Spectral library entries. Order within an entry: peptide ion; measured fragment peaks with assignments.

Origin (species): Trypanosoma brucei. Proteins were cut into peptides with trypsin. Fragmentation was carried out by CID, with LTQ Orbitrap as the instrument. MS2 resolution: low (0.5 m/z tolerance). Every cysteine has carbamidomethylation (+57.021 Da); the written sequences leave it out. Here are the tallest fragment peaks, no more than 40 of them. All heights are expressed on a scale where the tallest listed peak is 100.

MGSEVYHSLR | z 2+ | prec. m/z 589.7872
258.18 <7> = b3-H2O
369.19 <7>
375.35 <43> = y3
387.20 <12> = b4-H2O
393.40 <5>
410.98 <5>
443.48 <15> = y7-H2O++
467.84 <5>
476.03 <7>
477.94 <5>
486.33 <6> = b5-H2O
487.01 <33>
492.91 <9>
495.79 <33> = y8++
496.42 <6>
504.11 <6> = b5
511.71 <7>
512.34 <59> = y4
513.42 <12> = y4 M+1
515.31 <7> = y9-H2O++
524.46 <42> = y9++
557.87 <7>
568.67 <7>
571.55 <30>
572.45 <36>
580.71 <69> = p-H2O++
581.42 <28>
649.36 <6> = b6-H2O
675.37 <100> = y5
676.34 <46> = y5 M+1
774.35 <42> = y6
775.53 <26> = y6 M+1
786.38 <5> = b7-H2O
804.39 <31> = b7
805.37 <9> = b7 M+1
903.41 <13> = y7
904.60 <9> = y7 M+1
990.52 <7> = y8
991.43 <7>
1047.61 <10> = y9
Confidence in the match: very strong, 99%

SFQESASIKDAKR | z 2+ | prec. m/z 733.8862
374.38 <38> = y3
485.82 <9>
488.35 <10> = y9++
489.27 <18> = y4
492.21 <8> = b4
599.36 <8> = y5-H2O
607.67 <11>
608.50 <46>
616.09 <7>
616.76 <9>
617.46 <41> = y5
618.65 <7> = y5 M+1
632.32 <9> = b6-H2O
644.71 <10>
657.12 <10>
660.47 <13>
676.48 <15>
690.53 <8> = y12++
691.75 <9>
693.65 <11>
702.34 <14>
703.83 <9>
707.34 <7>
711.14 <14>
715.71 <45>
716.39 <99>
717.11 <100>
724.60 <19>
725.50 <10>
799.37 <7> = y7-H2O
814.32 <9>
817.53 <28> = y7
888.50 <25> = y8
940.20 <8>
975.61 <38> = y9
976.60 <11> = y9 M+1
1093.49 <26> = b10
1104.65 <10> = y10
1105.60 <8> = y10 M+1
1292.81 <9> = b12
Confidence in the match: very strong, 99%

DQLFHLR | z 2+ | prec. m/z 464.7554
226.05 <8> = b2-H2O
227.12 <9> = b2-NH3
244.14 <22> = b2
288.28 <13> = y2
307.07 <9>
343.40 <8> = y5++
351.15 <12>
357.04 <15>
398.62 <37>
399.40 <14>
407.39 <32> = y6++ or y3-H2O
418.96 <16>
424.22 <8>
425.34 <44> = y3
426.12 <13>
428.19 <7>
428.97 <7>
430.53 <9>
433.18 <8>
433.95 <10>
436.24 <14>
437.16 <28>
437.96 <15>
440.11 <13>
442.52 <61>
443.29 <29>
446.95 <62>
447.78 <16>
449.94 <16>
452.78 <15>
455.75 <100> = p-H2O++
456.55 <41>
513.58 <10>
517.12 <7>
572.43 <51> = y4
573.37 <9> = y4 M+1
685.47 <42> = y5
686.56 <18> = y5 M+1
693.44 <15>
701.42 <13>
Confidence in the match: very strong, 98%